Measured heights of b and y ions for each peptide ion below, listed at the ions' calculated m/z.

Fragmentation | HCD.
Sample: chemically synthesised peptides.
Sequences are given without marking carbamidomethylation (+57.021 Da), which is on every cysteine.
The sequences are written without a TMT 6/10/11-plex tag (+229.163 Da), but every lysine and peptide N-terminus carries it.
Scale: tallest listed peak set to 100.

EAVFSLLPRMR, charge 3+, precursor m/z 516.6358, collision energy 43
175.119 42 y1
280.160 18 y4++
306.159 13 y2
336.702 8 y5++
359.213 27 b1
393.244 4 y6++
430.250 66 b2
436.760 5 y7++
462.261 1 y3
510.295 10 y8++
529.318 100 b3
559.313 36 y4
559.829 4 y9++
595.347 15 y10++
621.874 5 b9++
672.397 9 y5
676.387 44 b4
687.394 2 b10++
763.419 51 b5
785.481 5 y6
872.513 7 y7
876.503 9 b6
989.587 2 b7
1019.582 6 y8
1118.650 1 y9
1189.687 2 y10

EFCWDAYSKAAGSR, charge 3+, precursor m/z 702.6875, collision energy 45
175.119 55 y1
262.151 6 y2
319.172 13 y3
359.213 100 b1
390.210 20 y4
409.756 4 y6++
453.272 5 y7++
461.247 23 y5
506.281 53 b2
534.804 5 y8++
570.322 26 y9++
666.312 59 b3
720.875 3 y11++
800.891 4 y12++
818.505 3 y6
823.408 4 b9++
852.391 8 b4
874.425 3 y13++
894.445 2 b11++
905.537 12 y7
966.472 8 b13++
967.418 84 b5
1038.455 24 b6
1068.600 9 y8
1139.637 18 y9
1201.519 8 b7
1254.664 11 y10
1288.551 4 b8
1440.743 4 y11

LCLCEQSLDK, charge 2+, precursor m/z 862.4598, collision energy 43
343.254 59 b1
376.276 100 y1
491.303 21 y2
503.285 75 b2
604.387 10 y3
616.369 23 b3
691.419 15 y4
776.400 20 b4
819.477 8 y5
905.442 16 b5
948.520 4 y6
1033.501 12 b6
1108.551 4 y7
1120.533 5 b7
1348.644 4 b9

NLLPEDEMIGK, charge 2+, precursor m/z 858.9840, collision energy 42
344.213 100 b1
376.276 14 y1
433.297 27 y2
457.297 67 b2
546.381 10 y3
570.381 25 b3
677.422 5 y4
796.477 1 b5
806.464 5 y5
911.504 4 b6
921.491 2 y6
1040.546 2 b7
1050.534 1 y7
1147.587 7 y8

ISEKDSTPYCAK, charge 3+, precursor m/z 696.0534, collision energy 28
343.254 25 b1
376.276 50 y1
430.286 8 b2
434.233 12 y5++
447.313 29 y2
458.797 8 b4++
516.310 100 b5++
559.329 12 b3
559.827 25 b6++
607.344 50 y3
610.350 38 b7++
740.408 12 b9++
764.416 8 y9++
770.407 21 y4
820.424 8 b10++
828.937 4 y10++
855.942 4 b11++
867.460 83 y5
872.453 21 y11++
968.507 12 y6
1031.614 12 b5
1055.539 33 y7
1118.646 8 b6
1219.693 12 b7

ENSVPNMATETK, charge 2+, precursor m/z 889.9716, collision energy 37
359.213 23 b1
376.276 32 y1
473.256 24 b2
477.323 33 y2
560.288 100 b3
606.366 18 y3
659.356 66 b4
707.414 20 y4
778.451 17 y5
870.452 12 b6
909.491 10 y6
1001.492 7 b7
1023.534 8 y7
1072.529 8 b8
1120.587 90 y8
1173.577 5 b9
1219.655 3 y9
1302.620 4 b10

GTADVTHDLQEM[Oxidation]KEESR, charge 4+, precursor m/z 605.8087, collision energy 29
262.151 24 y2
456.243 24 b7++
512.768 12 y6++
513.756 47 b8++
549.605 65 y11+++
570.298 24 b9++
574.303 82 b4
577.290 12 y7++
583.288 41 y12+++
616.310 65 y13+++
634.328 18 b10++
641.319 24 y8++
673.372 29 b5
697.861 41 y9++
698.849 12 b11++
720.361 41 b15+++
755.374 100 y10++
774.419 41 b6
823.904 41 y11++
874.428 18 y12++

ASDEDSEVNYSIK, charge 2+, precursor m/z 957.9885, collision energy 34
301.207 32 b1
376.276 100 y1
388.239 10 b2
489.360 21 y2
503.266 62 b3
576.392 33 y3
632.309 13 b4
739.455 16 y4
747.336 66 b5
834.368 12 b6
853.498 28 y5
952.567 19 y6
963.410 43 b7
1062.479 26 b8
1168.641 40 y8
1176.522 27 b9
1283.668 10 y9
1339.585 12 b10
1412.711 18 y10
1426.617 16 b11
1539.701 6 b12

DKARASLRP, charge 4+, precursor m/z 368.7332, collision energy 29
116.071 42 y1
272.172 12 y2
310.536 76 b4+++
345.197 72 b1
351.731 52 b2++
363.226 22 b6+++
376.579 100 y8+++
385.256 26 y3
387.250 56 b3++
400.920 24 b7+++
472.288 50 y4
543.325 46 y5
544.335 12 b6++

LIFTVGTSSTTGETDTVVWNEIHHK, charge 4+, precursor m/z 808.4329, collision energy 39
257.171 4 y2++
325.700 12 y3++
343.254 31 b1
376.276 63 y1
382.242 4 y4++
446.764 2 y5++
456.338 45 b2
503.785 9 y6++
513.335 89 y2
596.825 26 y7++
603.407 50 b3
646.359 23 y8++
650.394 61 y3
695.893 12 y9++
704.454 100 b4
746.417 14 y10++
763.478 17 y4
803.523 41 b5
854.454 12 y12++
860.544 44 b6
892.520 10 y5
918.976 4 y13++
947.486 10 y14++
961.592 16 b7
998.010 5 y15++
1006.563 21 y6
1048.624 6 b8
1135.656 3 b9
1192.642 28 y7
1236.704 1 b10
1291.711 16 y8
1390.779 3 y9
1491.827 1 y10